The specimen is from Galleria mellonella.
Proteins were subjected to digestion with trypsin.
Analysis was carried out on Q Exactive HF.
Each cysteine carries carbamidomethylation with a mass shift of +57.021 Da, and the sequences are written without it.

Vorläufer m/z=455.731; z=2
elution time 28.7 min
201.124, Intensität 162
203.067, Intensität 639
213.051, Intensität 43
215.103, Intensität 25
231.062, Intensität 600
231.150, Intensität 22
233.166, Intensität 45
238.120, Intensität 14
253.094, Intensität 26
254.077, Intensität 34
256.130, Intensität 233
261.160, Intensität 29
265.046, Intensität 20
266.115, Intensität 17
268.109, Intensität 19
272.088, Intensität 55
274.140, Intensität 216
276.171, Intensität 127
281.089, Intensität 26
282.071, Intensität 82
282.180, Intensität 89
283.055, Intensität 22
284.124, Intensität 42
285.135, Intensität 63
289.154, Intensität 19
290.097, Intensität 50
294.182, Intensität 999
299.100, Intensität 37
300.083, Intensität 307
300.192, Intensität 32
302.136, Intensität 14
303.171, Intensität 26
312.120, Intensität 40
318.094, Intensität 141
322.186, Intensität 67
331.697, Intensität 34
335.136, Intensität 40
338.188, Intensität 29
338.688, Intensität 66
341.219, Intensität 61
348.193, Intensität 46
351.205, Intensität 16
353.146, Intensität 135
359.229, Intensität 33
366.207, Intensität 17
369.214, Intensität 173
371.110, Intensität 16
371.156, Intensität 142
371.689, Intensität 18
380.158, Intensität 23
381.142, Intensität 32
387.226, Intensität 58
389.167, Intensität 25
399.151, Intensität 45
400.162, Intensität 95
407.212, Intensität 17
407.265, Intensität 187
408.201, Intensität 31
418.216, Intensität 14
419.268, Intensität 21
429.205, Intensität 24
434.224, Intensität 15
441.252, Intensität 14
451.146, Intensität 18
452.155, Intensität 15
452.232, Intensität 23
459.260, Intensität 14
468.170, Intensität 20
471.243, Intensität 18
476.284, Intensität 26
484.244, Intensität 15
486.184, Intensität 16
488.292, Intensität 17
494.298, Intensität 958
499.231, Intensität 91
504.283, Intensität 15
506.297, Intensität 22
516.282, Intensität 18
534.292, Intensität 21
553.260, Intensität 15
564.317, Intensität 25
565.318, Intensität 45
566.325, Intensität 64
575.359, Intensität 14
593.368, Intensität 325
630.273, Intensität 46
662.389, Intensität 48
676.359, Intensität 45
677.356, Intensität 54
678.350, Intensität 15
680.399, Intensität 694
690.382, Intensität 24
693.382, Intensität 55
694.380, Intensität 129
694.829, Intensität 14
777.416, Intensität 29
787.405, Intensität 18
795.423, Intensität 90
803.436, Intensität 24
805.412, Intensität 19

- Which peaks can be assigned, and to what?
  internal SL at 201.124; a2 at 203.067; b2-H2O at 213.051; b2 at 231.062; internal LF-CO at 233.166; internal SVS-H2O at 256.130; internal LF at 261.160; internal SVS at 274.140; y2-H2O at 276.171; internal VSL-H2O at 282.180; internal DSV-H2O at 284.124; a3 at 290.097; y2 at 294.182; b3-H2O at 300.083; internal VSL at 300.192; internal DSV at 302.136; b3 at 318.094; y6-H2O(2+) at 331.697; internal SLF at 348.193; internal SVSL at 387.226; internal DSVS at 389.167; b4-H2O at 399.151; y3 at 407.265; y4-H2O at 476.284; b5-H2O at 486.184; y4 at 494.298; y5-H2O at 575.359; y5 at 593.368; y6-H2O at 662.389; y6 at 680.399; y7-H2O at 777.416; y7 at 795.423

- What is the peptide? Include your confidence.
  DDSVSLFK (confidence 0.99)

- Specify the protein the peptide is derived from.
  Arylphorin (LOC113516268, Q24995), residues 581 to 588.

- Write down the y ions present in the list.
  y2, y3, y4, y5, y6 and y7.

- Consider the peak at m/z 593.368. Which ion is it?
  What appears at m/z 593.368 is y5, namely the last 5 residues (VSLFK), charge 1+.

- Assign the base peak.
  The m/z 294.182 peak is y2, meaning the last 2 residues (FK), charge 1+.